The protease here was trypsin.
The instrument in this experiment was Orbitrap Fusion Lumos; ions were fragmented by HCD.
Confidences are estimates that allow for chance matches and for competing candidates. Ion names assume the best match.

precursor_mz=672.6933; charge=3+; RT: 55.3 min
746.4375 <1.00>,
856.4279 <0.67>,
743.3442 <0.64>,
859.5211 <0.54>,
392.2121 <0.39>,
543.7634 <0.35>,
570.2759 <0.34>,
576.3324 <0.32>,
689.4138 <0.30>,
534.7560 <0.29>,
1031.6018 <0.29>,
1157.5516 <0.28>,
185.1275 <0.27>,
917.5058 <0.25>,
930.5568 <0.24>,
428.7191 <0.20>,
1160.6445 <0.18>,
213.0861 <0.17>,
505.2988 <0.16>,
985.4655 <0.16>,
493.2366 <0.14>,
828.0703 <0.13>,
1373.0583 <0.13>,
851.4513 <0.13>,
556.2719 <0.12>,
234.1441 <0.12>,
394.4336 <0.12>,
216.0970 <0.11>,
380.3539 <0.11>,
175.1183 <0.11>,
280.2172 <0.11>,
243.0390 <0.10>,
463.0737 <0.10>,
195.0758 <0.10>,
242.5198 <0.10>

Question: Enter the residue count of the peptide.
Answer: The peptide has 20 residues.

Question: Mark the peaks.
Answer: y2 +SK at 234.1441 | y4 +SA at 392.2121 | y5 +L at 505.2988 | y6 +A at 576.3324 | y7 +L at 689.4138 | y8 +G at 746.4375 | y9 +L at 859.5211 | y10 +A at 930.5568 | y11 +T at 1031.6018 | y12 +E at 1160.6445 | b7 at 743.3442 | b8 +I at 856.4279 | b8(2+) at 428.7191 | b9 +E at 985.4655 | b9(2+) at 493.2366 | b10(2+) +T at 543.7634 | b11 +A at 1157.5516 | b10-H2O(2+) at 534.7560 | b11-H2O(2+) at 570.2759 | int. AL at 185.1275 | int. TN at 216.0970

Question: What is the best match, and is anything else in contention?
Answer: HIYTNGGIETALGLALSASK (highly likely, 90%)

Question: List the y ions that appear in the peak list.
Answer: y2, y4, y5, y6, y7, y8, y9, y10, y11 and y12.